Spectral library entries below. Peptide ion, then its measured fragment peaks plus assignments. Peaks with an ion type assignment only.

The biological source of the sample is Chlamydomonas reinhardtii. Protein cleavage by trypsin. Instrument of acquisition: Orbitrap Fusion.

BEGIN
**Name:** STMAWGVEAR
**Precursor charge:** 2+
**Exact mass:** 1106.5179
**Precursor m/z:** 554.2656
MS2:
189.087;100 b2
717.367;96 y6
531.288;48 y5
302.117;46 b3-H2O
788.405;42 y7
919.443;40 y8
171.076;18 b2-H2O
246.156;18 y2
175.119;15 y1
545.260;14 precursor-H2O++
460.226;14 y8++
391.164;14 b4
320.127;13 b3
159.092;13 imm(W)
END
Confidence: very high, 99%

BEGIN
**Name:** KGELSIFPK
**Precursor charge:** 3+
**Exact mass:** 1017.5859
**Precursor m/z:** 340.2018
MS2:
244.165;100 y2
120.081;43 imm(F)
391.233;36 y3
129.102;32 y1-H2O
226.155;25 y2-H2O
315.166;22 b3
147.113;20 y1
297.155;14 b3-H2O
497.271;14 b5-H2O
515.282;11 b5
298.140;10 b3-NH3
400.255;10 a4
428.251;9 b4
130.086;8 y1-NH3
487.288;7 y4-NH3
591.350;7 y5
END
Confidence: very high, 99%

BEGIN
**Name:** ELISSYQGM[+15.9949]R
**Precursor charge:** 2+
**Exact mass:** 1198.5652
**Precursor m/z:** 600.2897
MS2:
844.360;100 y7
215.139;86 a2
243.134;60 b2
957.446;41 y8
780.364;39 y7-CH4SO
757.330;29 y6
693.332;26 y6-CH4SO
507.234;19 y4
338.207;18 b3-H2O
670.298;17 y5
136.076;17 imm(Y)
425.239;16 b4-H2O
893.446;15 y8-CH4SO
479.227;15 y8++
225.123;14 b2-H2O
379.176;11 y3
356.218;10 b3
END
Confidence: very high, 99%